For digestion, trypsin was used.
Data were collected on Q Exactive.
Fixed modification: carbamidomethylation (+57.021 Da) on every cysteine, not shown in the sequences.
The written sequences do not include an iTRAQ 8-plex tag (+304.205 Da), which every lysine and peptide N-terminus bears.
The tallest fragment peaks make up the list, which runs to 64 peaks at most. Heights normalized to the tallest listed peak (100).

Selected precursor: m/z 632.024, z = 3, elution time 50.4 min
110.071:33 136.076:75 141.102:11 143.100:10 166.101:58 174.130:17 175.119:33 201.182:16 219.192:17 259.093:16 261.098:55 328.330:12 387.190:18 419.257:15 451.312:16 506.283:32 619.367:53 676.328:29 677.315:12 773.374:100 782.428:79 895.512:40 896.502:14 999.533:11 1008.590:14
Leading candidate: NSLYILLPPTSSER, probability 99%
Elemental formula: C78[13C]7H140N21[15N]O26; Explained intensity: 63%; Bond coverage: 9 of 13; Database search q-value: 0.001; Precursor neutral mass: 1893.050 Da; Order taken from the database: P9-E13
What each peak is: 175.119 -> y1 | 676.328 -> y6 | 773.374 -> y7 | 387.190 -> y7++ | 999.533 -> y9 | 419.257 -> b1 | 506.283 -> b2 | 619.367 -> b3 | 782.428 -> b4 | 895.512 -> b5 | 1008.590 -> b6 | 136.076 -> imm. Y